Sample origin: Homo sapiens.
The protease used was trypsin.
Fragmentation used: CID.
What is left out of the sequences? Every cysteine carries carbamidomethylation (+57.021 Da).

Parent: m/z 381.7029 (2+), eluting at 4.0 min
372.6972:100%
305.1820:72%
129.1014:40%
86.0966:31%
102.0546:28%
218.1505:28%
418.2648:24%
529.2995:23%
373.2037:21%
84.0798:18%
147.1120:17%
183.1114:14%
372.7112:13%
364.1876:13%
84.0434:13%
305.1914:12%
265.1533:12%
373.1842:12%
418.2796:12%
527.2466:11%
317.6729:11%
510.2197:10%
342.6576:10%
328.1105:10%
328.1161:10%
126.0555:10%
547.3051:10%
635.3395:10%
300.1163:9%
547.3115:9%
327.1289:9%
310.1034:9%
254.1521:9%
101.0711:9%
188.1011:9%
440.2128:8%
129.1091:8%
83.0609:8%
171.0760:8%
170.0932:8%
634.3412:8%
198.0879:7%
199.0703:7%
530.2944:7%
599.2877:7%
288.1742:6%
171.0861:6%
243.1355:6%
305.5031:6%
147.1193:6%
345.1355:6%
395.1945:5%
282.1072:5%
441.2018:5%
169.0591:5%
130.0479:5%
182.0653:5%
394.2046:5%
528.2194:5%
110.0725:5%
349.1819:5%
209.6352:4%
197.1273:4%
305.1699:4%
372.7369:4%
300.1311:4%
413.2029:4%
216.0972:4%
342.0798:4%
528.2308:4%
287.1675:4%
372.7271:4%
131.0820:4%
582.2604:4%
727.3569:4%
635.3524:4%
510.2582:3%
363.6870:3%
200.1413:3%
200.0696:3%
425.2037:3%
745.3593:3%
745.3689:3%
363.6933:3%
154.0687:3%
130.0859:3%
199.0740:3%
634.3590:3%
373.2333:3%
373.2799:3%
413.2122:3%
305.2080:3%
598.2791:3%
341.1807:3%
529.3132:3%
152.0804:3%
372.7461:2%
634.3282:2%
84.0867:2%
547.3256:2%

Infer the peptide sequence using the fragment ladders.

The precursor is at m/z 381.7029, its charge is 2+, and its neutral mass is 761.391 Da.

For the y series, read from the C-terminus and start from water plus a proton (19.018):
y1 147.1120: +128.0942 = K
y2 218.1505: +71.0385 = A
y3 305.1820: +87.0315 = S
y4 418.2648: +113.0828 = L/I
y5 547.3115: +129.0467 = E
y6 634.3412: +87.0297 = S
Step from the final y ion to the whole peptide (MH+): 128.06 = Q

Start at 1.007 (a proton) and follow the b series from the N-terminus:
b2 216.0972: +215.0899 = a gap consistent with N + T, or Q + S
b3 345.1355: +129.0383 = E

Calculated mass 761.392 Da; matched peptide QSELSAK. The mass differences alone cannot distinguish L from I.

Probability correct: 0.99
Fragment matches: Imm-E-H2O = 84.0434; Imm-K-NH3 = 84.0798; Imm-L/I = 86.0966; a1 = 101.0711; Imm-E = 102.0546; y1-H2O = 129.1014; y1-NH3 = 130.0859; y1 = 147.1120; a2 = 188.1011; b2-H2O = 198.0879; b2-NH3 = 199.0703; y4^2 = 209.6352; b2 = 216.0972; y2 = 218.1505; int. EL = 243.1355; y5-H2O^2 = 265.1533; y3-H2O = 287.1675; y3 = 305.1820; y6^2 = 317.6729; b3-H2O = 327.1289; b3-NH3 = 328.1161; b3 = 345.1355; precursor-H2O^2 = 372.6972; precursor-NH3^2 = 373.1842; y4 = 418.2648; b4-H2O = 440.2128; b4-NH3 = 441.2018; b5-H2O = 527.2466; b5-NH3 = 528.2308; y5-H2O = 529.2995; y5 = 547.3115; b6-H2O = 598.2791; y6 = 634.3412